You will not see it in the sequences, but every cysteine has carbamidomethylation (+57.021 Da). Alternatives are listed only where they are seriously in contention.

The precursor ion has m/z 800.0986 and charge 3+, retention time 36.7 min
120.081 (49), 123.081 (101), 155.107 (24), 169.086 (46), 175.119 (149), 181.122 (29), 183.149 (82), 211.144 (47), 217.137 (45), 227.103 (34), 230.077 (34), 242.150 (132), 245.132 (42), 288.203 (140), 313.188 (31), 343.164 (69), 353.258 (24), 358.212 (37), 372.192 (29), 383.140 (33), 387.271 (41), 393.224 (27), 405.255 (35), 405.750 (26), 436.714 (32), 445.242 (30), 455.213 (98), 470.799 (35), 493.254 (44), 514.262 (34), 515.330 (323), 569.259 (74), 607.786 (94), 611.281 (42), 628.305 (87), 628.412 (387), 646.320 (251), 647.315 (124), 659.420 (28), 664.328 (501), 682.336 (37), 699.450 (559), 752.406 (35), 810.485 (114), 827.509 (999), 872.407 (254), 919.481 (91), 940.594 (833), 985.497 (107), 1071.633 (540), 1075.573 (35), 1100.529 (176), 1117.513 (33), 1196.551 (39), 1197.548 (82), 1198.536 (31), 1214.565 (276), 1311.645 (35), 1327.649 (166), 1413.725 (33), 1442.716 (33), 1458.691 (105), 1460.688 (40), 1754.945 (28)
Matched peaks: 175.119 (y1); 288.203 (y2); 387.271 (y3); 515.330 (y4); 628.412 (y5); 699.450 (y6); 827.509 (y7); 940.594 (y8); 470.799 (y8(2+)); 1071.633 (y9); 211.144 (b2); 358.212 (b3); 445.242 (b4); 646.320 (b6); 872.407 (b8); 985.497 (b9); 1100.529 (b10); 1214.565 (b11); 1327.649 (b12); 1458.691 (b13); 810.485 (y7-17); 514.262 (b5-18); 628.305 (b6-18); 1196.551 (b11-18); 1197.548 (b11-17); 183.149 (a2); 217.137 (int(LM-28)); 227.103 (int(PE)); 230.077 (int(DN)); 242.150 (int(IQ)); 245.132 (int(LM)); 313.188 (int(IQA)); 455.213 (int(PELD)); 569.259 (int(PELDN)); 682.336 (int(PELDNL)); 120.081 (Imm-F)
Top candidate: PLFSSNPELDNLMIQAIQVLR (prob. 99%)
Calculated monoisotopic mass: 2397.2726 Da
Mass error: +0.6 ppm
Bonds covered: 17 of 20
Order not fixed by the main ion series: P1-L2, S5-N6, P7-E8

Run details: organism=Homo sapiens. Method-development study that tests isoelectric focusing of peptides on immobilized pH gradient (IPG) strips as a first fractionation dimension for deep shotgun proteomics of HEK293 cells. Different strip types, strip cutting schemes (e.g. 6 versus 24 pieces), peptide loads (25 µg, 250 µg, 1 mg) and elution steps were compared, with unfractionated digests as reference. Conditions of this sample: run type: fraction series; strain: HEK293; material: cells; fraction: 08. Protein cleavage by trypsin. How were the ions fragmented? By HCD.